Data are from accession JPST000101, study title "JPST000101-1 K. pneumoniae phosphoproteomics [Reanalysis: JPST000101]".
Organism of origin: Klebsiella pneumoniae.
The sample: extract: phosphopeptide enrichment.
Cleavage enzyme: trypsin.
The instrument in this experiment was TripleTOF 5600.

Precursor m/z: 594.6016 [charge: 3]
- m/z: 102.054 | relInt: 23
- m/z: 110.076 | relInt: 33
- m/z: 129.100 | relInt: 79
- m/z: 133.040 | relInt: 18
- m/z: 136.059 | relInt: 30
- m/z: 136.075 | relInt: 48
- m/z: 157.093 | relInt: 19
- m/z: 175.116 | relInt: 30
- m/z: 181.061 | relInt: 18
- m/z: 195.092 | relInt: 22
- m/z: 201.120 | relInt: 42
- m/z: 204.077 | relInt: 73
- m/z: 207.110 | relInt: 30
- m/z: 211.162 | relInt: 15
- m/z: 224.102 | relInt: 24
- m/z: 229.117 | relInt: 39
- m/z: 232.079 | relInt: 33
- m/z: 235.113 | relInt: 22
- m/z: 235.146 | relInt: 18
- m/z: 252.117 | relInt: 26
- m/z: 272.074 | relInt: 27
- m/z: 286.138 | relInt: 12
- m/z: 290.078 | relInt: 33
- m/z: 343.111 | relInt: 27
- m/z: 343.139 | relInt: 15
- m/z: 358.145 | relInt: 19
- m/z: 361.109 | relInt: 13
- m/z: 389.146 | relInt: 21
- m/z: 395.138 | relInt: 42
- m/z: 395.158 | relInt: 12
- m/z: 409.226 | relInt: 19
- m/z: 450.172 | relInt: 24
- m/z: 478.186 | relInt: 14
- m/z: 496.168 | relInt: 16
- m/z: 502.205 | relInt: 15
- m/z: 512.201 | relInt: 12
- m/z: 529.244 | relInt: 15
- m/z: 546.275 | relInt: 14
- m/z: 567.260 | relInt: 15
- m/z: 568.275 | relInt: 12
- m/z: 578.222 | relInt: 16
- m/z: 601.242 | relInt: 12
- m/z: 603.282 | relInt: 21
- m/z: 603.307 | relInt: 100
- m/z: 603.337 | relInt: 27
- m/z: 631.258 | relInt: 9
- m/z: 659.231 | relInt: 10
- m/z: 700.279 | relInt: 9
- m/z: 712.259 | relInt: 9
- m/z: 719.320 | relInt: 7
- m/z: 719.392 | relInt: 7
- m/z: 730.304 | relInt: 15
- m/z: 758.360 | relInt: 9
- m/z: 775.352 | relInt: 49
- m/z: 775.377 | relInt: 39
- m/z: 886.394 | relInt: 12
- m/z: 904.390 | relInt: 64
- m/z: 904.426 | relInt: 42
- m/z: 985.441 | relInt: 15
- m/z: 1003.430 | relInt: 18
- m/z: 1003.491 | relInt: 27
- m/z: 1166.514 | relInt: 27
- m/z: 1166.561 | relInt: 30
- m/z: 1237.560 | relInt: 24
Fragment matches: 175.116 [y1], 409.226 [y3], 546.275 [y4], 603.307 [y5], 775.352 [y7], 904.390 [y8], 1166.514 [y10], 1237.560 [y11], 529.244 [y4-NH3], 886.394 [y8-H2O], 985.441 [y9-H2O], 129.100 [a2], 286.138 [int VEG], 389.146 [int VEC(cam)], 395.138 [int C(cam)AY], 102.054 [immonium E], 136.075 [immonium Y]
Proposed sequence: GVVEC(cam)AYVEGDGHYAR
Probability: 0.99
Mods: carbamidomethylation on C5
Calculated monoisotopic mass: 1780.7839 Da
Matched intensity: 37%
Cleavages seen: 8 of 15
Protein: Malate dehydrogenase (mdh, A6TEQ3)
Organism: Klebsiella pneumoniae